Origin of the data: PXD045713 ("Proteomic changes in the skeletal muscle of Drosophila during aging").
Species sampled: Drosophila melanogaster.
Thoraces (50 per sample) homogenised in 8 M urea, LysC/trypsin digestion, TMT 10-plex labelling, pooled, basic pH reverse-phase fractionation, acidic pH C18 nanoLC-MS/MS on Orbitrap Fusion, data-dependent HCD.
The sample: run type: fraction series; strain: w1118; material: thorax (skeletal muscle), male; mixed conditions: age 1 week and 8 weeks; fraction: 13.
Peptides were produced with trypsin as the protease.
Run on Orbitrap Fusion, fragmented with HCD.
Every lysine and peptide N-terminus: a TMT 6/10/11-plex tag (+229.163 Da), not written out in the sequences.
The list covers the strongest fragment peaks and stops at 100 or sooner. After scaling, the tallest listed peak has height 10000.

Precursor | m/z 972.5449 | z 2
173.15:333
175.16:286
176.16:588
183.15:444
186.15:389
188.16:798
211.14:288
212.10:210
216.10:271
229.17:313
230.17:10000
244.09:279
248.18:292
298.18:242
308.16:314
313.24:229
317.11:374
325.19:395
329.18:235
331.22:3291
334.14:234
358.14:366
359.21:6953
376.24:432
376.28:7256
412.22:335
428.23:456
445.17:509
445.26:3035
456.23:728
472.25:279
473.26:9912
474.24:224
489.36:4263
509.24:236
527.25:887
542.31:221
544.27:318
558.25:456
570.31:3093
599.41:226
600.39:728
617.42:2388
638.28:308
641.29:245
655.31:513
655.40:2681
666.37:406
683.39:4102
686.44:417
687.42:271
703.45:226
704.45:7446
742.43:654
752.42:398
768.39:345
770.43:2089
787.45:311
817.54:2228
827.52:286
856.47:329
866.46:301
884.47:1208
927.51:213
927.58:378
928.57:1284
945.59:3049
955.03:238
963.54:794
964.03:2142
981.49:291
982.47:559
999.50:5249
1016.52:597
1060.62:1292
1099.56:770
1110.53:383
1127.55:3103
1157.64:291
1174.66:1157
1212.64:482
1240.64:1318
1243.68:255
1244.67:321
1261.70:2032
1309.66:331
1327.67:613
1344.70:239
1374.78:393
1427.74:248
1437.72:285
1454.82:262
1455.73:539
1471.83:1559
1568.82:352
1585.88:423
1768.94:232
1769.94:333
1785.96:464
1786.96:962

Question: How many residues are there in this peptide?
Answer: Its length is 13 residues.

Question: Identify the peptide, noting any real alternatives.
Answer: ENPLSNDQISQLK, almost certain

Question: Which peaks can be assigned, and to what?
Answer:
ion	m/z
internal PL-28	183.15
internal PL	211.14
internal NP	212.10
internal SQ	216.10
whole tag	230.17
internal DQ	244.09
internal PLS	298.18
internal SND	317.11
internal NPL	325.19
internal QIS	329.18
a1	331.22
internal NDQ	358.14
b1	359.21
y1	376.28
internal NPLS	412.22
internal SNDQ	445.17
a2	445.26
b2-17	456.23
b2	473.26
y2	489.36
internal PLSND	527.25
a3	542.31
b3	570.31
y3-18	599.41
y3-17	600.39
y3	617.42
internal PLSNDQ	655.31
a4	655.40
b4-17	666.37
b4	683.39
y4-18	686.44
y4-17	687.42
y4	704.45
a5	742.43
b5-18	752.42
b5	770.43
y5	817.54
a6	856.47
b6-18	866.46
b6	884.47
y6-18	927.58
y6-17	928.57
y6	945.59
p-18(2+)	963.54
p-17(2+)	964.03
b7-18	981.49
b7-17	982.47
b7	999.50
y7	1060.62
a8	1099.56
b8-17	1110.53
b8	1127.55
y8-17	1157.64
y8	1174.66
a9	1212.64
b9	1240.64
y9-18	1243.68
y9-17	1244.67
y9	1261.70
b10-18	1309.66
b10	1327.67
y10	1374.78
a11	1427.74
b11-18	1437.72
y11-17	1454.82
b11	1455.73
y11	1471.83
b12	1568.82
y12	1585.88

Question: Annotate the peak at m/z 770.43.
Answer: That's b5 at m/z 770.43, in other words the first 5 residues (ENPLS), charge 1+.

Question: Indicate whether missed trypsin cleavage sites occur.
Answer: Zero missed sites.